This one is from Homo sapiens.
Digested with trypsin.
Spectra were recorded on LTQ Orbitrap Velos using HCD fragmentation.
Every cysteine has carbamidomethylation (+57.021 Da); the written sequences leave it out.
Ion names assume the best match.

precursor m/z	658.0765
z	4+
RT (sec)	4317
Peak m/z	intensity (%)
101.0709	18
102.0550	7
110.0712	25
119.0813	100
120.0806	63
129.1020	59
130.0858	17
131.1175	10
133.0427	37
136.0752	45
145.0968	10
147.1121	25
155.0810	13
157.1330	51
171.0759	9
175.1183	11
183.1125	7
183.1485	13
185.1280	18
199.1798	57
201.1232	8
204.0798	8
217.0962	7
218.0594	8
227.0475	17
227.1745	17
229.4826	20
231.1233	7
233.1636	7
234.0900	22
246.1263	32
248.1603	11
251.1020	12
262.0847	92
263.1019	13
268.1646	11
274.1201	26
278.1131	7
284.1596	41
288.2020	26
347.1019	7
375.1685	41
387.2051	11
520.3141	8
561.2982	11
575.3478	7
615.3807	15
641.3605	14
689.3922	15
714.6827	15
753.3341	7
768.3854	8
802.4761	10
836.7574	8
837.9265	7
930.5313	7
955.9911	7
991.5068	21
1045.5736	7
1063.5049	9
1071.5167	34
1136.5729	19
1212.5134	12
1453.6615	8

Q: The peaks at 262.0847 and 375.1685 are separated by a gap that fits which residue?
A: The gap is 113.0838, which matches leucine or isoleucine (L/I), residue mass 113.0841.

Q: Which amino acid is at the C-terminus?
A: Lysine, K.

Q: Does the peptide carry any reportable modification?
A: No.

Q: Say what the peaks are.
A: 147.1121: y1+, 248.1603: y2+, 561.2982: y5+, 689.3922: y6+, 802.4761: y7+, 268.1646: y7+++, 930.5313: y8+, 955.9911: y17++, 991.5068: y18++, 1071.5167: y19++, 714.6827: y19+++, 262.0847: b2+, 375.1685: b3+, 129.1020: y1-H2O+, 130.0858: y1-NH3+, 234.0900: a2+, 347.1019: internal-CAD, 387.2051: internal-CLI, 101.0709: imm(Q), 120.0806: imm(F), 133.0427: imm(C(cam))

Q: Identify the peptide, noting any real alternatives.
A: TCLICADTFRAGAFDQLKQNATK - confident

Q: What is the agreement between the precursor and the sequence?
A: The error is -0.7 ppm, given a calculated m/z of 658.0770.

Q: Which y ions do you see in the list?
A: y1, y2, y5, y6, y7, y8, y17, y18 and y19.

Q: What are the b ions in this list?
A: b2 and b3.

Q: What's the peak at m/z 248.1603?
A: The identity of the m/z 248.1603 peak is y2+: the last 2 residues (TK), charge 1+.